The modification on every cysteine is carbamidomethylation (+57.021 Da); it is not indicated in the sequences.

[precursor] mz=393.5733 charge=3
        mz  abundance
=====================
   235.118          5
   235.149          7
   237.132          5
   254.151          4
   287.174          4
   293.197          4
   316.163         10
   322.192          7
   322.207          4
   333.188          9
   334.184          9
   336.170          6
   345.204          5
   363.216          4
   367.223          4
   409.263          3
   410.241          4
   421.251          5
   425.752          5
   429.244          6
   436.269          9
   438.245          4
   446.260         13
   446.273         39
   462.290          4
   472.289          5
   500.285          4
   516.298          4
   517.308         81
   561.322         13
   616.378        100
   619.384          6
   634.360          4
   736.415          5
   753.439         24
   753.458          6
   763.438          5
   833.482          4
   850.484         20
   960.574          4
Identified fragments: 235.12 = int. PH, 316.16 = y3-17, 333.19 = y3, 363.22 = int. KPH, 367.22 = b7(2+), 425.75 = y8(2+), 429.24 = y4-17, 446.27 = y4, 500.29 = y5-17, 517.31 = y5, 616.38 = y6, 736.42 = y7-17, 753.44 = y7, 850.48 = y8, 960.57 = y9-18
Plausible peptides: {"VTKPHVALTGR": "99%"}
Mods: none; Monoisotopic mass: 1177.6931 Da; Share of listed intensity explained: 69%; Backbone bonds with an ion: 6 of 10; Source protein: GDP-perosamine synthase (per, Q9A9H3); Location: 272-282; Organism: Caulobacter vibrioides; Measured neutral mass: 1177.698 Da

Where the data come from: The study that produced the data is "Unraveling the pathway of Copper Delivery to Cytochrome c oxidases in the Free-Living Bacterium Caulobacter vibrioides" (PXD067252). This sample is of Caulobacter vibrioides NA1000 origin. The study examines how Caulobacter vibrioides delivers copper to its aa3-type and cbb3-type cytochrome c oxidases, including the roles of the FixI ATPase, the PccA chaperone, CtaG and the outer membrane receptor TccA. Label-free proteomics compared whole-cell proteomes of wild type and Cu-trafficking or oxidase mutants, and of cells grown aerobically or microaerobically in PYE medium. Recorded for this sample: strain: NA1000; material: whole cells. Digestion enzyme: trypsin. Mass spectrometer used: timsTOF Pro.